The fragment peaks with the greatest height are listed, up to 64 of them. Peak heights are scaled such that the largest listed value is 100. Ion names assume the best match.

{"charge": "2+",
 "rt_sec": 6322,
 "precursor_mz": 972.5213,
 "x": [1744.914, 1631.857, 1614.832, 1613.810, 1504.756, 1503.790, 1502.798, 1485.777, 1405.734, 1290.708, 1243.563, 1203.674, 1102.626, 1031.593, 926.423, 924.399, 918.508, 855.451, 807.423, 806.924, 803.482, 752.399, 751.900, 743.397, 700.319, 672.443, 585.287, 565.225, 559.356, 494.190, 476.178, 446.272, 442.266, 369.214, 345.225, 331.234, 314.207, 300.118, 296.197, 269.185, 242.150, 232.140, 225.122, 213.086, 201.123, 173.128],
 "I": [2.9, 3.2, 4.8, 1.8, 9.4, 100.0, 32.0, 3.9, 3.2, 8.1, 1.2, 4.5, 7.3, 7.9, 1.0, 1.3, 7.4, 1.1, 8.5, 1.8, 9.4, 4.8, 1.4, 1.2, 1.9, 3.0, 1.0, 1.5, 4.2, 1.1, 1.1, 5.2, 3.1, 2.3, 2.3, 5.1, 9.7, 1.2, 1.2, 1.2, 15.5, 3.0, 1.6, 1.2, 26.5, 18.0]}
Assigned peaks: a2 173.128, b2 201.123, int(PD) 213.086, y2 232.140, int(LQ) 242.150, b3-H2O 296.197, int(PDS) 300.118, b3 314.207, y3 345.225, b4 442.266, y4 446.272, y5 559.356, int(PDSTAL) 585.287, y6 672.443, y14²⁺ 751.900, y7 803.482, y15-H2O²⁺ 806.924, y8 918.508, y9 1031.593, y10 1102.626, y11 1203.674, y12 1290.708, y13 1405.734, y14 1502.798, y15-NH3 1613.810
Possible identities: {"TVLQPDSTALDMLLTLGR": "very likely"}
Molecular formula: C84H146N22O28S
Intensity explained: 53%
Bonds covered: 15 of 17
Protein: Importin N-terminal domain-containing protein (SMACR_04697, A0A8S8ZN91)
Residues: 593-610

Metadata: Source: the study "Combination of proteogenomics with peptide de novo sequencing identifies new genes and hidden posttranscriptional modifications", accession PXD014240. Organism of origin: Sordaria macrospora. Recorded for this sample: strain: R19027 (wild type); genotype: wild type; genome: PRJNA391581; material: mycelium; time: 7 days; medium: BMM liquid medium; method: trypsin digestion, pH 8. Digestion: trypsin.